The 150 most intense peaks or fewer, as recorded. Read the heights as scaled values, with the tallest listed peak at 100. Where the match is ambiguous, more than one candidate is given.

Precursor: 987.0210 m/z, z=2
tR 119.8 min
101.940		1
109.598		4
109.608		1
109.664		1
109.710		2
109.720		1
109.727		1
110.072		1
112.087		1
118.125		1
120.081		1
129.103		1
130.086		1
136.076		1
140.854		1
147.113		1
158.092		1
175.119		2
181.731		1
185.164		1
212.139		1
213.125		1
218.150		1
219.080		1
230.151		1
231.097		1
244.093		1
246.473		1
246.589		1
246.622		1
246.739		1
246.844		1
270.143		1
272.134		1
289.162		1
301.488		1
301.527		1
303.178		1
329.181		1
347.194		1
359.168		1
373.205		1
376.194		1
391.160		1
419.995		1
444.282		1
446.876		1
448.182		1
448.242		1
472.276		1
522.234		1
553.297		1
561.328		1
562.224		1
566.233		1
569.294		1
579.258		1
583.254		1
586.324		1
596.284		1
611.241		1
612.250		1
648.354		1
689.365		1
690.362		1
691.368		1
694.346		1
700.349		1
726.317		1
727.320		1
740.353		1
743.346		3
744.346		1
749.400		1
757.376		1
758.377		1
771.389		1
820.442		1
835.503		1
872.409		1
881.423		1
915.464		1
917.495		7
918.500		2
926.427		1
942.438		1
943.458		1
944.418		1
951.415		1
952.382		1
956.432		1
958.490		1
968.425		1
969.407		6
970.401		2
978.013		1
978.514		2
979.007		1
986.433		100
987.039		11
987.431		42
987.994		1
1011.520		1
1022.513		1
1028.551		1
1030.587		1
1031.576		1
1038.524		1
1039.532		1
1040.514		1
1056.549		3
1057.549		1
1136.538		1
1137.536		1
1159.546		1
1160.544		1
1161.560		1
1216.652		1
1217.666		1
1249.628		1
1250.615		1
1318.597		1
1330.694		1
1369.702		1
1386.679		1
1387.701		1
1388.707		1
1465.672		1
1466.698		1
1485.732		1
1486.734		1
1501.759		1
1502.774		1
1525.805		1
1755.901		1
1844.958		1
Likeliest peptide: KTEINGNWIPATSITEAK - near certain
Monoisotopic mass: 1972.0266 Da
Bonds covered: 16 of 17
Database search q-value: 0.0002
From protein: Programmed cell death protein 4 (PDCD4, Q98TX3)
Residues: 36-53
Species: Gallus gallus
Identified fragments:
y1-H2O 129.103
y1-NH3 130.086
y1 147.113
b2-H2O 212.139
b2-NH3 213.125
y2 218.150
b2 230.151
TE internal 231.097
PAT internal 270.143
y3-H2O 329.181
y3 347.194
a4 444.282
y4 448.242
b4 472.276
y5 561.328
b5-NH3 569.294
b5 586.324
y6 648.354
b7-NH3 740.353
y7 749.400
b7 757.376
b7 isotope 758.377
y8 820.442
a8 915.464
y9 917.495
y9 isotope 918.500
b8-NH3 926.427
b8 943.458
prec-H2O^2+ 978.013
prec-NH3^2+ 978.514
a9 1028.551
y10 1030.587
b9-H2O 1038.524
b9-NH3 1039.532
b9 1056.549
b9 isotope 1057.549
y11 1216.652
y11 isotope 1217.666
y12 1330.694
y13-H2O 1369.702
y13 1387.701
y13 isotope 1388.707
y14 1501.759
y14 isotope 1502.774
b14 1525.805
b16 1755.901
y17 1844.958

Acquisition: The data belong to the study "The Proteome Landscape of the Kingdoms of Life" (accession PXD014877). Recorded for this sample: organism: Gallus gallus; fraction: high-pH fraction 7. Digested with trypsin. Note that the data were acquired on Q Exactive with HCD fragmentation.